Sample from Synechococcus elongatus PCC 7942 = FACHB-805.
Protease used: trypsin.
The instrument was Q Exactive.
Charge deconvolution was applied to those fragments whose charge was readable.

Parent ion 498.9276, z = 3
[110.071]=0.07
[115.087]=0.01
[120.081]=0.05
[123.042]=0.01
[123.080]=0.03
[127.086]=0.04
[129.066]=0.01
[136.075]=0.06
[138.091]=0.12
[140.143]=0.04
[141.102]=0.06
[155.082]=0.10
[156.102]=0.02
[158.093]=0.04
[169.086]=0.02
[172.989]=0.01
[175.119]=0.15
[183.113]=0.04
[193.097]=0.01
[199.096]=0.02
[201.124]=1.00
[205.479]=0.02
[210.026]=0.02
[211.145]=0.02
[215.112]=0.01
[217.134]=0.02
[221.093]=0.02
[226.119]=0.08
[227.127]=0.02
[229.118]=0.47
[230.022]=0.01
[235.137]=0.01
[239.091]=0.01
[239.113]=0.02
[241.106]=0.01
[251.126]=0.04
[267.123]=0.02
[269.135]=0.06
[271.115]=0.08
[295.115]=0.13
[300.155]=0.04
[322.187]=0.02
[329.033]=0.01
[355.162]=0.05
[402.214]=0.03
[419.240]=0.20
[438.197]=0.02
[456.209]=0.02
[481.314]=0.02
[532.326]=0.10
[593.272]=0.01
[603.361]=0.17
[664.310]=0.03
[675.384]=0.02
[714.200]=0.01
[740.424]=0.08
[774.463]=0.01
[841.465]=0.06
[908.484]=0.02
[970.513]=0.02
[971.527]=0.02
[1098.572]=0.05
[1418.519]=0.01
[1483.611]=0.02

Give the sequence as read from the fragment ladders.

Taking the precursor at m/z 498.9276 with its charge of 3+, we get a neutral mass of 1493.761 Da.

y series | from C-terminus | start H2O + H+ (19.018):
y1 175.119: +156.101 = R
y2 322.187: +147.068 = F
y3 419.240: +97.053 = P
y4 532.326: +113.086 = L/I
y5 603.361: +71.035 = A
y6 740.424: +137.063 = H
y7 841.465: +101.041 = T
y8 970.513: +129.048 = E
y(n) 1098.572: +128.059 = a gap (could be Q, or A + G, in either order)
Remaining mass between the last y ion and MH+: 396.20 = an unread stretch

b series (read from the N-terminus; start 1.007, a proton):
b2 229.118: +228.111 = a gap (could be D + L/I, or E + V, or M + P, in either order)
b3 300.155: +71.037 = A

Joining the ladders at b 300.155 and y 1098.572: 97.05 = P

So far the sequence reads {228.111}AP{128.059}ETHALPFR, with masses in place of the unread parts. Leu and Ile weigh the same, so both are written L.

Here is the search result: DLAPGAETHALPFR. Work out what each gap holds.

DL weighs 228.111, for the gap of 228.111.
GA weighs 128.059, for the gap of 128.059.
Peptide mass: 1493.763 Da (calculated).

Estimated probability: 99%
Peaks accounted for:
| m/z | ion |
|---|---|
| 110.071 | Imm-H |
| 120.081 | Imm-F |
| 127.086 | internal PG-CO |
| 129.066 | internal GA |
| 155.082 | internal PG |
| 158.093 | y1-NH3 |
| 175.119 | y1 |
| 201.124 | a2 |
| 211.145 | internal LP |
| 226.119 | internal APG |
| 229.118 | b2 |
| 239.113 | internal TH |
| 300.155 | b3 |
| 322.187 | y2 |
| 355.162 | internal PGAE |
| 402.214 | y3-NH3 |
| 419.240 | y3 |
| 456.209 | internal PGAET |
| 532.326 | y4 |
| 593.272 | internal PGAETH |
| 603.361 | y5 |
| 740.424 | y6 |
| 841.465 | y7 |
| 970.513 | y8 |
| 1098.572 | y10 |